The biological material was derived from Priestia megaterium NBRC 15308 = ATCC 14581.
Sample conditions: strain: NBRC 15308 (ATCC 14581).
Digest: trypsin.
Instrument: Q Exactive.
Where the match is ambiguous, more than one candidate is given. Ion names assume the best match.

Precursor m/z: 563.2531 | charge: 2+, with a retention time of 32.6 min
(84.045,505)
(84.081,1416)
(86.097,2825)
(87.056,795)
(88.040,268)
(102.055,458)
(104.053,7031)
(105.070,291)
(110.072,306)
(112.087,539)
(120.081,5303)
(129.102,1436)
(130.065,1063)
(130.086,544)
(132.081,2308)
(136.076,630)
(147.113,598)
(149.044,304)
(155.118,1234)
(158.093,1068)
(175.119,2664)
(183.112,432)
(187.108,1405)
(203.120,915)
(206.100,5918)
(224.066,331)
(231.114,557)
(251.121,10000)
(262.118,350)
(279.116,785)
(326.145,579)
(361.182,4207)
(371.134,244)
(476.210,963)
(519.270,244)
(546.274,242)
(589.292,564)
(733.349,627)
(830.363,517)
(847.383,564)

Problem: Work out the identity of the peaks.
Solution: 251.121 is a2; 104.053 is immonium M; 120.081 is immonium F; 361.182 is y3; 86.097 is immonium L/I; 175.119 is y1; 158.093 is y1-NH3; 476.210 is y4; 87.056 is immonium N; 279.116 is b2; 733.349 is y7; 847.383 is y8; 589.292 is y5; 112.087 is immonium R-NH3; 830.363 is y8-NH3; 84.045 is immonium E-H2O; 102.055 is immonium E; 262.118 is int FN; 88.040 is immonium D

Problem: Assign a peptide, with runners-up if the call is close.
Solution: MFNGSIDGER, 99%

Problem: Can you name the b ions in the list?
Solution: b2.

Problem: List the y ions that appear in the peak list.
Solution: y1, y3, y4, y5, y7 and y8.

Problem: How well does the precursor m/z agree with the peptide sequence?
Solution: -0.4 ppm, based on a calculated m/z of 563.2533.

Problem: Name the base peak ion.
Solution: At m/z 251.121 the ion is a2, which denotes the first 2 residues (MF), charge 1+, minus CO.